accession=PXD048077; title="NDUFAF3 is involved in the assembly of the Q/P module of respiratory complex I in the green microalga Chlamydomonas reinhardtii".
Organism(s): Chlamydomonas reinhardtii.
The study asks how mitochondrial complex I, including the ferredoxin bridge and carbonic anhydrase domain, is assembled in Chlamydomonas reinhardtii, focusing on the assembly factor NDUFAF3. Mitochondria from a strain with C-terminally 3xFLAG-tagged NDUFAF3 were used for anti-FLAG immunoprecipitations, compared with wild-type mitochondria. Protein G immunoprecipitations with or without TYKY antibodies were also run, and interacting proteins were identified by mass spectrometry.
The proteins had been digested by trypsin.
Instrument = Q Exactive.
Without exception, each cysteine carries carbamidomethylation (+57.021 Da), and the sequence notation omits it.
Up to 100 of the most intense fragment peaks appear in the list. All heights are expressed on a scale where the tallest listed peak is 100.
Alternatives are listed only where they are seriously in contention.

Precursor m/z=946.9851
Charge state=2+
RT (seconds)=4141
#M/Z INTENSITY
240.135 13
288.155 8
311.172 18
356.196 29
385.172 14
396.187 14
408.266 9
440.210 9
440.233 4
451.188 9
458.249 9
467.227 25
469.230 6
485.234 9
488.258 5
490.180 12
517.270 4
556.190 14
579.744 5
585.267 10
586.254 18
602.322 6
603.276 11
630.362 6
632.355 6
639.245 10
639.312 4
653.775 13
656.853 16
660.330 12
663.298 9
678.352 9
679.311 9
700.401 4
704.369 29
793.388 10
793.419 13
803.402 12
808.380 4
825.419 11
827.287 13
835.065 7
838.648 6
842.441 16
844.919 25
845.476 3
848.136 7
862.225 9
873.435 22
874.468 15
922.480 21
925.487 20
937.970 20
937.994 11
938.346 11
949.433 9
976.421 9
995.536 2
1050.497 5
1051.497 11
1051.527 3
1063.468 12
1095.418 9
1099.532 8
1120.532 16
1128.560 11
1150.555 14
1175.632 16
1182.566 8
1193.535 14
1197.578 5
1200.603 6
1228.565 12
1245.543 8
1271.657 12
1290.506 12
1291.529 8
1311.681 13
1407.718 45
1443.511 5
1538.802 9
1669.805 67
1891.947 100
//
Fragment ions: 1891.95 = parent, 1407.72 = y_11, 704.37 = y_11^2, 356.20 = b_3, 467.23 = b_4-18, 873.44 = y_14-18^2, 937.97 = parent-17^2, 842.44 = b_7, 793.42 = y_6, 825.42 = y_13^2, 678.35 = b_6-17, 485.23 = b_4, 1099.53 = b_9, 630.36 = y_5, 1197.58 = y_9, 517.27 = y_4
Leading candidate: QNLEPLFEQYIN(+0.98)NLR picked at isotope +1 (very likely, 90%)
Chemical formula: C85H130N22O27
Monoisotopic mass: 1890.9476 Da
Bond coverage: 8 of 14
Observed mass: 1891.956 Da (M+1 peak)
Order not fixed by the main ion series: Q1-N2, P5-L6, E8-Q9, N12-R15